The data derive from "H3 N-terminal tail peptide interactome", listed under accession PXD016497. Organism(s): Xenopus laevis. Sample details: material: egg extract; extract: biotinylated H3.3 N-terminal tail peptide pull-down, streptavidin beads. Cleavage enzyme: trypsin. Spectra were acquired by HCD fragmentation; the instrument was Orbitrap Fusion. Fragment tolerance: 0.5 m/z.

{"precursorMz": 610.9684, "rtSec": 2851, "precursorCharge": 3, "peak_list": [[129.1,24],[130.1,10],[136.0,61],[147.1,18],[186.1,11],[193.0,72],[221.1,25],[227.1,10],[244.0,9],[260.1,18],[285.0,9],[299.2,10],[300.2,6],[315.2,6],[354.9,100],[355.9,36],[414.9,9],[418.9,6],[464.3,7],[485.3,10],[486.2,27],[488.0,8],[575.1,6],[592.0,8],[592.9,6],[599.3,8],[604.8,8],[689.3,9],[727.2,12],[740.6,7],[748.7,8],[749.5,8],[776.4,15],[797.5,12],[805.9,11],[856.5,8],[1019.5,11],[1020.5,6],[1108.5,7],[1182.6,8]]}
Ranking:
1. GYNANEYYEKLPELK (confidence 99%)
Modified residues: none | Elemental formula: C84H123N19O27 | Mass error: -0.1 ppm | Backbone bonds with an ion: 10 of 14 | Observed mass: 1829.883 Da
Labelled peaks: 193.0 a2; 136.0 Imm-Y; 486.2 y4; 221.1 b2; 129.1 y1-H2O; 260.1 y2; 147.1 y1; 727.2 y6; 1019.5 y8; 805.9 y13++; 244.0 y4++; 599.3 y5; 748.7 y12++; 856.5 y7; 1182.6 y9; 488.0 b8++; 1020.5 y8 isotope